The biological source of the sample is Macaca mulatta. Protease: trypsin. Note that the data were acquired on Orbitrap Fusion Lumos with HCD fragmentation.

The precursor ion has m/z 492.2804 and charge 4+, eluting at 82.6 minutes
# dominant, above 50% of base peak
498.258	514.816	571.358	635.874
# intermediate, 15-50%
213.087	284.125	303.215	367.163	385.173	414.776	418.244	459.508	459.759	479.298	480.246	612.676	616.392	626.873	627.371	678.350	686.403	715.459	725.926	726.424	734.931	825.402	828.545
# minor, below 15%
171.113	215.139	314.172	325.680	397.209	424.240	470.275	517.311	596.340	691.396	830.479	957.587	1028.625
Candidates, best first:
- LPDATPTELAELVNKRAK [confident, 98%]
Mods: none
Molecular formula: C86H148N24O28
Precursor error: +1.5 ppm
Organism: Macaca mulatta
Measured neutral mass: 1965.092 Da
Peaks accounted for: y5 = 616.392; y6 = 715.459; y7 = 828.545; y7 2+ = 414.776; y8 = 957.587; y8 2+ = 479.298; y9 = 1028.625; y9 2+ = 514.816; y10 2+ = 571.358; y11 2+ = 635.874; y12 2+ = 686.403; y13 2+ = 734.931; b4 = 397.209; b5 = 498.258; b8 = 825.402; y11-H2O 2+ = 626.873; y11-NH3 2+ = 627.371; y13-H2O 2+ = 725.926; y13-NH3 2+ = 726.424; b5-H2O = 480.246; b7-H2O = 678.350; int(PD) = 213.087; int(PDA) = 284.125; int(ELA) = 314.172; int(PDAT) = 385.173